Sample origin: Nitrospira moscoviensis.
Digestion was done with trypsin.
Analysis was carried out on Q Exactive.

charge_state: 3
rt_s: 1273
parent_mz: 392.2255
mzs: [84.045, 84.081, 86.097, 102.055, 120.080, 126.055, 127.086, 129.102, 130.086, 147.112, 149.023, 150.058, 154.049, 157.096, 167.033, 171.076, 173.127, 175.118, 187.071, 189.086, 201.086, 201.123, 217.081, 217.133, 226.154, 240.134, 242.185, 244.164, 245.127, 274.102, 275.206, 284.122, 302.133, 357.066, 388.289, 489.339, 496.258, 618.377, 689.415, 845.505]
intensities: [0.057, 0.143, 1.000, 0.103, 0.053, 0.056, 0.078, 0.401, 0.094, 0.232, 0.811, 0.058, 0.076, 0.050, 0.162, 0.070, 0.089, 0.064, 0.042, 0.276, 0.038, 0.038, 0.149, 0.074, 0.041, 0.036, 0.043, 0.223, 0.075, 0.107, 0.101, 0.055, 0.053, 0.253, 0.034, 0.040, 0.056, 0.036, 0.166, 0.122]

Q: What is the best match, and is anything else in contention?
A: ISEGVAETIKK
Certainty: confident, 99%

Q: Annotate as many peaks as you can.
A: y1 at 147.112, y2 at 275.206, y3 at 388.289, y4 at 489.339, y5 at 618.377, y6 at 689.415, y8 at 845.505, b2 at 201.123, y1-H2O at 129.102, y1-NH3 at 130.086, a2 at 173.127, internal-SEG at 274.102, internal-AET-H2O at 284.122, internal-AET at 302.133, imm. E-H2O at 84.045, imm. K-NH3 at 84.081, imm. L/I at 86.097, imm. E at 102.055

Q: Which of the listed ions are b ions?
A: b2.

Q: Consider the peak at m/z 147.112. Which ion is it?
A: The peak at m/z 147.112 is the ion y1, which here means the last residue (K), charge 1+.

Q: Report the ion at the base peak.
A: m/z 86.097 represents imm. L/I, namely the immonium ion of leucine or isoleucine.